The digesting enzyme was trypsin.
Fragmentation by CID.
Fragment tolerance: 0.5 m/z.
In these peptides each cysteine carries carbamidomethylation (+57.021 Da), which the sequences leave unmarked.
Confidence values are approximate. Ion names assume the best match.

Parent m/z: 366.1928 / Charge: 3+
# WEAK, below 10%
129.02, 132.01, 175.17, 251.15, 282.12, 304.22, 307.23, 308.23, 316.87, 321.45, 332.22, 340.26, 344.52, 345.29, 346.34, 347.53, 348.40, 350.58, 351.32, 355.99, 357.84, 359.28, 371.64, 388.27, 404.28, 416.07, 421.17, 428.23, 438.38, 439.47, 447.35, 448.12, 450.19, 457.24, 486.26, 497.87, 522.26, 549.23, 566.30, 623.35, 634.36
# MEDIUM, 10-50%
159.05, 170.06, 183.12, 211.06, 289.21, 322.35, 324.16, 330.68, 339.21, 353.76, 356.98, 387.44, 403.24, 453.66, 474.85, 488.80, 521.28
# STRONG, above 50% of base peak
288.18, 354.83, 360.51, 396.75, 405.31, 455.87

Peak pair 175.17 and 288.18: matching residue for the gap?
Delta = 113.01; match: leucine or isoleucine (L/I) (residue mass 113.08).

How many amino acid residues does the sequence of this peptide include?
It has 8 residues.

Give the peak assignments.
175.17  y1 +R
288.18  y2 +I
403.24  y3 +D
330.68  y5^2+ +QK
387.44  y6^2+ +N
455.87  y7^2+ +H
324.16  b2 +WH
566.30  b4 +NQ
405.31  b6^2+ +KD
360.51  parent-H2O^3+
159.05  Imm-W
404.28  y3 iso1

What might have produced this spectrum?
WHNQKDIR
Match probability: 99%